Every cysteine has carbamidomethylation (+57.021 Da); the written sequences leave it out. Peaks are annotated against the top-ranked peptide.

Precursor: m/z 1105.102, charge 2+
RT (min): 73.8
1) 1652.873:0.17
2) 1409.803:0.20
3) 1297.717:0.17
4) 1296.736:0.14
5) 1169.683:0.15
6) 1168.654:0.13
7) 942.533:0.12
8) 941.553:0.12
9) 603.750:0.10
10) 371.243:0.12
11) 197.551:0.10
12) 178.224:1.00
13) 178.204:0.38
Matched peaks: 371.243 is y_3; 941.553 is y_9; 1168.654 is y_11; 1296.736 is y_12; 1409.803 is y_13; 1652.873 is y_15
Best match: GGK(+114.04)TVNELQNLTAAEVVVPR
Assignment confidence: 90%
PTMs: a diglycine remnant of ubiquitin on K3
Molecular formula: C94H161N29O32
Intensity explained: 31%
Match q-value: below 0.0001
Protein's organism: Homo sapiens
Precursor neutral mass: 2208.189 Da
Residues the ladder does not order: G1-V5, N6-E7, N10-L11, T12-V17, V18-R20

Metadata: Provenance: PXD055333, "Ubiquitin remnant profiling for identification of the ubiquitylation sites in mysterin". The biological source of the sample is Homo sapiens. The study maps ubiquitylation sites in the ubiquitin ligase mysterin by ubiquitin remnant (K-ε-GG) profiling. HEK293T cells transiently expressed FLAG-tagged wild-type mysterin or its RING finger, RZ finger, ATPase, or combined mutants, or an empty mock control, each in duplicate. Sample conditions: strain: HEK293T; material: cells; genotype: mysterin ATPase mutant (K2426A/K2775A) overexpression; extract: K-ε-GG ubiquitin remnant peptide enrichment. Proteolysis was carried out with trypsin. Measured on Orbitrap Fusion Lumos (HCD).